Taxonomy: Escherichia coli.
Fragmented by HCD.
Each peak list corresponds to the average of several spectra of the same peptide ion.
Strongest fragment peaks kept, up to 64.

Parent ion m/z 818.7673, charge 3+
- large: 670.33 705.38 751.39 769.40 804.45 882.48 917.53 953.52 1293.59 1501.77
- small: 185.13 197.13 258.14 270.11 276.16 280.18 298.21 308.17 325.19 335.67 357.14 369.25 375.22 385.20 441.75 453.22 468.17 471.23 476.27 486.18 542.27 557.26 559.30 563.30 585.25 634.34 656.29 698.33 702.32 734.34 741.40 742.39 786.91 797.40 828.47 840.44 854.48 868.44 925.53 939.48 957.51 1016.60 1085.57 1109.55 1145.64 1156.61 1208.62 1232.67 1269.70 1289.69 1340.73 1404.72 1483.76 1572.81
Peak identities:
276.16: y2 +EK
375.22: y3 +V
476.27: y4 +T
563.30: y5 +S
634.34: y6 +A
705.38: y7 +A
804.45: y8 +V
917.53: y9 +L
1016.60: y10 +V
1145.64: y11 +E
1232.67: y12 +S
1289.69: y13 +G
258.14: y2-H2O
1483.76: y15-NH3
742.39: y15-NH3 2+
Best candidate: (cm)-HIYAQVIAPNGSEVLVAASTVEK
Est. probability: 0.99
Other candidates: none
Modifications: carboxymethylation on the N-terminus
Calculated mass: 2453.2802 Da
Explained intensity: 18%
Bonds covered: 12 of 22
Protein: Large ribosomal subunit protein uL18 (rplR, P0C018)
Order taken from the database: H1-N10, E22-K23